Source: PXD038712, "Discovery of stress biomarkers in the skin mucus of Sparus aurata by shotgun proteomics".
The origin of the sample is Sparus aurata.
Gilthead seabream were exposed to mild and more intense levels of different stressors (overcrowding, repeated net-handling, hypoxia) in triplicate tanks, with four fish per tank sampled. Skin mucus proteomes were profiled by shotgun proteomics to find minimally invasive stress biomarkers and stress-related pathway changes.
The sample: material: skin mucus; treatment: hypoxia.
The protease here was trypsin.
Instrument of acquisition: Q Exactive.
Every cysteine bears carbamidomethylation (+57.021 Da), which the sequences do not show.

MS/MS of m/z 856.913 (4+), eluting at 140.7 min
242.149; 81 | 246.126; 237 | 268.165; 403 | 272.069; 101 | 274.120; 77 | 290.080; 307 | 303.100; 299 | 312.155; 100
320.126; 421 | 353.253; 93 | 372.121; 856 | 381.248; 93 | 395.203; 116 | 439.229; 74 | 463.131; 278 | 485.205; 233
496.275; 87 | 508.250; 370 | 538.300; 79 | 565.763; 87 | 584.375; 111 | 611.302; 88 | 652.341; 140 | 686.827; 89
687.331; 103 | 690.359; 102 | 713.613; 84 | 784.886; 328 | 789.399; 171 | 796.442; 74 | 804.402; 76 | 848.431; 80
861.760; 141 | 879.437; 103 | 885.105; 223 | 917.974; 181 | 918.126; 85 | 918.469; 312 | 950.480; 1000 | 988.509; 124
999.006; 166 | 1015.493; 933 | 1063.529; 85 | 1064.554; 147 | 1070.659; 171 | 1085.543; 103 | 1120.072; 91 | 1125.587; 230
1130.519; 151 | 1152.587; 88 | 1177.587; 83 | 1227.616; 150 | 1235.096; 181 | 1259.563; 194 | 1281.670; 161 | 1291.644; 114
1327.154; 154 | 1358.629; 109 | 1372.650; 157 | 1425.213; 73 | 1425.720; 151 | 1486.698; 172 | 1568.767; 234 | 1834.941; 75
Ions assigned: 246.126: int(CI-CO) | 268.165: int(PVA) | 272.069: int(EC-H2O) | 274.120: int(CI) | 290.080: int(EC) | 303.100: b(2) | 312.155: int(DPV) | 381.248: int(IPVA) | 395.203: y(6)++ | 439.229: y(3) | 463.131: b(3) | 496.275: int(PVAID) | 508.250: y(8)++ | 538.300: y(4) | 565.763: y(9)++ | 611.302: int(PVAIDD) | 652.341: y(5) | 686.827: y(11)++ | 687.331: y(11)++ 13C | 784.886: y(13)++ | 789.399: y(6) | 885.105: y(23)+++ | 918.126: y(24)+++ | 950.480: y(25)+++ | 999.006: y(17)++ | 1015.493: y(8) | 1063.529: y(18)++ | 1120.072: y(19)++ | 1130.519: y(9) | 1177.587: y(20)++ | 1235.096: y(21)++ | 1259.563: y(10) | 1291.644: y(22)++ | 1327.154: y(23)++ | 1372.650: y(11) | 1425.213: y(25)++ | 1425.720: y(25)++ 13C | 1568.767: y(13)
Suggested sequence: [Acetyl]-MECIPVAIDDLEGKKDPVLEDPEHNVYTR
How sure: 99%
Modifications: acetylation on the N-terminus; Theoretical neutral mass: 3423.6327 Da; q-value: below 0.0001; Protein match: 5'-AMP-activated protein kinase subunit gamma-1 (PRKAG1, A0A671TI77); Species: Sparus aurata; Order taken from the database: M1-E2, G13-D16, P17-V18, P22-E23, Y27-R29